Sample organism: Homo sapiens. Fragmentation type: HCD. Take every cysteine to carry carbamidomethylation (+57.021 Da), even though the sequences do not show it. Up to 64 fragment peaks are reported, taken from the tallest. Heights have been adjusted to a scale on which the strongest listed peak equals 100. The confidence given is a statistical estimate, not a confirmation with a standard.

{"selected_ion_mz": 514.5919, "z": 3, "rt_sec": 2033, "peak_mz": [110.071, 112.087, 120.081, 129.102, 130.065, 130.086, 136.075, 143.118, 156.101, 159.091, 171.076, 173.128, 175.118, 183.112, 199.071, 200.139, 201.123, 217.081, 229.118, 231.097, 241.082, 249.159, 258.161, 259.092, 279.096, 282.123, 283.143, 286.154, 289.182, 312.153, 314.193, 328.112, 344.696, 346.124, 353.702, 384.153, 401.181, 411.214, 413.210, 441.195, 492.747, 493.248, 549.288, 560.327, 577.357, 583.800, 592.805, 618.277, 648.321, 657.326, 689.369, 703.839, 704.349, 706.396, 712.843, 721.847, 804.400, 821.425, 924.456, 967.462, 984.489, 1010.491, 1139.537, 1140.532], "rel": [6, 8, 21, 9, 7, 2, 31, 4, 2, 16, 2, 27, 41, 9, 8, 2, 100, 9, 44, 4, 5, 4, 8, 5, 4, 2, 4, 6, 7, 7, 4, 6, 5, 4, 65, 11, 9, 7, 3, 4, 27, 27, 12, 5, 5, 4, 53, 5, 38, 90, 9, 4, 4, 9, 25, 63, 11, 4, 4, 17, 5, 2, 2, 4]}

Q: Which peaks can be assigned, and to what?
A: 112.09 is Imm-R-NH3 | 120.08 is Imm-F | 136.08 is Imm-Y | 175.12 is y1 | 199.07 is int(ES-H2O) | 201.12 is a2 | 217.08 is int(ES) | 229.12 is b2 | 231.10 is int(EE-CO) | 241.08 is int(EE-H2O) | 259.09 is int(EE) | 279.10 is int(YD) | 289.18 is y4 2+ | 314.19 is y2-NH3 | 328.11 is int(EES-H2O) | 344.70 is y5-H2O 2+ | 346.12 is int(EES) | 353.70 is y5 2+ | 411.21 is y6 2+ | 492.75 is y7 2+ | 493.25 is y7 2+ 13C | 549.29 is y8 2+ | 560.33 is y4-NH3 | 577.36 is y4 | 583.80 is y9-H2O 2+ | 592.81 is y9 2+ | 648.32 is y10-H2O 2+ | 657.33 is y10 2+ | 689.37 is y5-NH3 | 706.40 is y5 | 712.84 is y11-H2O 2+ | 721.85 is y11 2+ | 804.40 is y6-NH3 | 821.43 is y6 | 967.46 is y7-NH3 | 984.49 is y7

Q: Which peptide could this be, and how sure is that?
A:
  VEESIYDEFVRR (secure, 99%)

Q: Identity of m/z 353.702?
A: mz=353.702; ion=y5 2+; description=the last 5 residues (EFVRR), charge 2+

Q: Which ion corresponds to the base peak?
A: The signal at m/z 201.123 is annotated a2: the first 2 residues (VE), charge 1+, minus CO.

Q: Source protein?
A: Aldehyde dehydrogenase 1A1 (ALDH1A1, P00352), residues 311 to 322.